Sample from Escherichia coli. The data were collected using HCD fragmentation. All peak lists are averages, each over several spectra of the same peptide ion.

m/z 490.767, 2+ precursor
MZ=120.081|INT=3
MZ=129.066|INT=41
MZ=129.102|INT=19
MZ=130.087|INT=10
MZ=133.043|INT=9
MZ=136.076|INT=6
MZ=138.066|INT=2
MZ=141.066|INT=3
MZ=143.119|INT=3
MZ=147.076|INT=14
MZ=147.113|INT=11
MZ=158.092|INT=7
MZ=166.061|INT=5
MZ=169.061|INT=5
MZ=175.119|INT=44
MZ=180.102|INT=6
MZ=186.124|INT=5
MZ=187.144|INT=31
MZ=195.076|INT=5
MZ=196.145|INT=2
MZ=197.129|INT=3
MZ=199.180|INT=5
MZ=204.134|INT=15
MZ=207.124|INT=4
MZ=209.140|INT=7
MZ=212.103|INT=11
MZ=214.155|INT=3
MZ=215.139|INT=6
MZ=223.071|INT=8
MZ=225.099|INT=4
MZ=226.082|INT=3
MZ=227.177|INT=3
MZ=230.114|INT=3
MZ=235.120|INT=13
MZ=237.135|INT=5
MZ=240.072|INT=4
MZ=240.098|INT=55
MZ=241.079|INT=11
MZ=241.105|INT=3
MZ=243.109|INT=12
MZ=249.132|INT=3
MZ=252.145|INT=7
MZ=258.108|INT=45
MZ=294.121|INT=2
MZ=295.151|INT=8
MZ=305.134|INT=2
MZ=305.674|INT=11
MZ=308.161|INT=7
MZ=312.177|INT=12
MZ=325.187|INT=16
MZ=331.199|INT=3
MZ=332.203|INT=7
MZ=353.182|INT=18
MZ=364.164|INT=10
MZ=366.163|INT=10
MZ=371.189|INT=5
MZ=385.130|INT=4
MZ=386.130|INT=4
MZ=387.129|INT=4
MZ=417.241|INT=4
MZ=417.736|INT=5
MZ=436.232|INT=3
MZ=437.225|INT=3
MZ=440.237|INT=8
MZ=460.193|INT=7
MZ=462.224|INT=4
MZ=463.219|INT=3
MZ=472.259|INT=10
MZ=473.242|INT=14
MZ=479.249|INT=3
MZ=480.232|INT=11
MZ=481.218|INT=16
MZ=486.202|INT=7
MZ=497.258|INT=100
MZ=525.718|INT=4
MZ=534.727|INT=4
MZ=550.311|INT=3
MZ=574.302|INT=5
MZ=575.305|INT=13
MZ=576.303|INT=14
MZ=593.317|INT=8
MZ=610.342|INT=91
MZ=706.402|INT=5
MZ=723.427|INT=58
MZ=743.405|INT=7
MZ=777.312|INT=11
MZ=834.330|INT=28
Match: EQILGQHR - 99%
Elemental formula: C41H69N15O13 | Bonds covered: 6 of 7 | From protein: Glutathionyl-hydroquinone reductase YqjG (yqjG, P42620) | Location: 221-228 | Protein's organism: Escherichia coli | Order taken from the database: E1-Q2
Labelled peaks: y1 at 175.119; y2 at 312.177; y3 at 440.237; y4 at 497.258; y4^2+ at 249.132; y5 at 610.342; y5^2+ at 305.674; y6 at 723.427; b2 at 258.108; b3 at 371.189; y1-NH3 at 158.092; y2-NH3 at 295.151; y4-H2O at 479.249; y4-NH3 at 480.232; y5-NH3 at 593.317; y6-NH3 at 706.402; y7-NH3^2+ at 417.736; b2-H2O at 240.098; b2-NH3 at 241.079; b3-H2O at 353.182; a2 at 230.114; int. IL-CO at 199.180; int. IL at 227.177; int. LGQH at 436.232; b2-H2O M+1 at 241.105